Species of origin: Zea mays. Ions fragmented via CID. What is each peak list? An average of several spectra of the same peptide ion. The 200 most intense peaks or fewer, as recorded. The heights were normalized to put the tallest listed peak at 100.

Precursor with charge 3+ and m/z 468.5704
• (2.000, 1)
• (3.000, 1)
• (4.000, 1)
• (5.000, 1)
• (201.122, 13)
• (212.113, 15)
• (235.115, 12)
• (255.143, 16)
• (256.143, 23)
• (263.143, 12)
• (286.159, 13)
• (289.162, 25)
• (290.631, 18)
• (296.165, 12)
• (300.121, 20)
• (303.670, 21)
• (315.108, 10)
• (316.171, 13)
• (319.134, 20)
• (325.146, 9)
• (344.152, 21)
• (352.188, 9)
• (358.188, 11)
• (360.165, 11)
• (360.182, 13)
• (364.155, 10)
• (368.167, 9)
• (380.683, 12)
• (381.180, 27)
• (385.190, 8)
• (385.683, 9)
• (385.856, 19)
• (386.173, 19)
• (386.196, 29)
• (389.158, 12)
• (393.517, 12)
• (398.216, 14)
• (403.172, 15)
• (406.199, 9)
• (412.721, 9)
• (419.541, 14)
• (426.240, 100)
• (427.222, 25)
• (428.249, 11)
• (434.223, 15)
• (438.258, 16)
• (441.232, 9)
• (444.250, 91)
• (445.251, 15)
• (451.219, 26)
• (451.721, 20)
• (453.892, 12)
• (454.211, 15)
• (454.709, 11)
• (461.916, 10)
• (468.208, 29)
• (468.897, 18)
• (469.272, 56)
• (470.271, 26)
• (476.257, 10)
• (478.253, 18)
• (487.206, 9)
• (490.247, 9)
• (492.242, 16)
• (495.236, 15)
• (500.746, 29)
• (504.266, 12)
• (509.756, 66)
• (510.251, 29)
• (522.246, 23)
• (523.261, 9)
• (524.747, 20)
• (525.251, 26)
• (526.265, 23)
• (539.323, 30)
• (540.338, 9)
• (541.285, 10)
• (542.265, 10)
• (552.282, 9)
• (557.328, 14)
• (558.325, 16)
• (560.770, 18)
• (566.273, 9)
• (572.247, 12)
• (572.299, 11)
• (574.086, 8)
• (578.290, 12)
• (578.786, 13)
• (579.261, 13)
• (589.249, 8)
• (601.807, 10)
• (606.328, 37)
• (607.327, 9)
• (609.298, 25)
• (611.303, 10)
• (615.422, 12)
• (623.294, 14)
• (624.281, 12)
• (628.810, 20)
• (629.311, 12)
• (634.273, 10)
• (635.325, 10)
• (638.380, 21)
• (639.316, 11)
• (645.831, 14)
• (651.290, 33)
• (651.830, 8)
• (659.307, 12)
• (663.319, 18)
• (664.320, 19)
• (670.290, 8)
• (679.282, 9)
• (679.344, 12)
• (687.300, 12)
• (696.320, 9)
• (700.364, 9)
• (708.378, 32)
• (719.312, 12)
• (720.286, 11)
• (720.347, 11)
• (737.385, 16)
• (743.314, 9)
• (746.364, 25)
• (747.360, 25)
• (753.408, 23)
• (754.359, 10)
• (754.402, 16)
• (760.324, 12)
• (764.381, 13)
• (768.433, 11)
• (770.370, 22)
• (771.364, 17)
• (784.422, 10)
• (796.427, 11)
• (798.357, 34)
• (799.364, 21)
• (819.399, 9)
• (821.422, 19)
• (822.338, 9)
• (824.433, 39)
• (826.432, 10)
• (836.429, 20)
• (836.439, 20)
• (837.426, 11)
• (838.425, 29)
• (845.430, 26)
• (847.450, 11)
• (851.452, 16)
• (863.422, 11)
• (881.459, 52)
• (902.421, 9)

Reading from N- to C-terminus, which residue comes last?
That is histidine (H).

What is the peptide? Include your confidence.
FTHHGAFHLTVH
Estimated probability: 99%
Competing matches: n/a

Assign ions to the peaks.
255.143 y2, 290.631 b5(2+), 303.670 y5(2+), 352.188 int(HLT), 358.188 a3, 368.167 b3-18, 385.856 y10(3+), 386.173 b3, 398.216 int(FHL), 412.721 y7(2+), 419.541 y11(3+), 441.232 y8(2+), 500.746 y9-18(2+), 509.756 y9(2+), 510.251 y9(2+)+i, 524.747 b9(2+), 525.251 b9(2+)+i, 566.273 b10-18(2+), 578.290 y10(2+), 578.786 y10(2+)+i, 606.328 y5, 607.327 y5+i, 623.294 a6, 628.810 y11(2+), 629.311 y11(2+)+i, 651.290 b6, 753.408 y6, 754.402 y6+i, 770.370 a7, 771.364 a7+i, 798.357 b7, 799.364 b7+i, 824.433 y7, 881.459 y8